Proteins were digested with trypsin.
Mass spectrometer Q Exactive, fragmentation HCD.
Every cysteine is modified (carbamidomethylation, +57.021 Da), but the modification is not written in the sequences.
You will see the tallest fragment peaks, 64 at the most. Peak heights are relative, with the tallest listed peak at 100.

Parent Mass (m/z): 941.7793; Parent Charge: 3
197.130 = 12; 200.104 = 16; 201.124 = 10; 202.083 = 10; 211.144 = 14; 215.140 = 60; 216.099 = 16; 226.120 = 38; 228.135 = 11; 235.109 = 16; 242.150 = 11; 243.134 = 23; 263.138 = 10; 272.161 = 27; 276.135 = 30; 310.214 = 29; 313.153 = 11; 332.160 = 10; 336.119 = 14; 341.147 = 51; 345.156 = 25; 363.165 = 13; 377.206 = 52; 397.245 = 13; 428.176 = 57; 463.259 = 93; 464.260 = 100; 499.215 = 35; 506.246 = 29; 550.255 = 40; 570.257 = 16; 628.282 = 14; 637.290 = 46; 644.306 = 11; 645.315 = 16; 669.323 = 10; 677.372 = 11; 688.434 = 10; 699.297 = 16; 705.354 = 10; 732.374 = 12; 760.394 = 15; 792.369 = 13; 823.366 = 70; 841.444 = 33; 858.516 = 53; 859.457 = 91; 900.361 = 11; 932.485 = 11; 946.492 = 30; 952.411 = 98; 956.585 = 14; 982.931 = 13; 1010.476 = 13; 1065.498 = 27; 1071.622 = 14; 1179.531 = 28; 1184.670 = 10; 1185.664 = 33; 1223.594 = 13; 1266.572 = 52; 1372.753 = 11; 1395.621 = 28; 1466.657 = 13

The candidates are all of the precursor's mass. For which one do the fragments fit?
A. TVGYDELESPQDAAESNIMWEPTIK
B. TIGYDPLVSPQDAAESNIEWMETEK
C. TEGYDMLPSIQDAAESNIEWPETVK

Answer: B (TIGYDPLVSPQDAAESNIEWMETEK). How many b and y ions does each candidate match? 1 for A, 17 for B and 0 for C.

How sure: secure
Fragment ions: b2-H2O 197.13, int(SN) 202.08, int(PL) 211.14, b2 215.14, int(PQ) 226.12, int(NI) 228.14, int(IE) 243.13, b3 272.16, int(PLV) 310.21, int(SPQ) 313.15, int(GYD) 336.12, int(PQD) 341.15, y3 377.21, int(PLVS) 397.25, int(SPQD) 428.18, y4 506.25, b5 550.26, y5 637.29, b7 760.39, y6 823.37, b8-H2O 841.44, b8 859.46, b9 946.49, y7 952.41, y17 2+ 982.93, y8 1065.50, y9 1179.53, y10 1266.57, y11 1395.62, y12 1466.66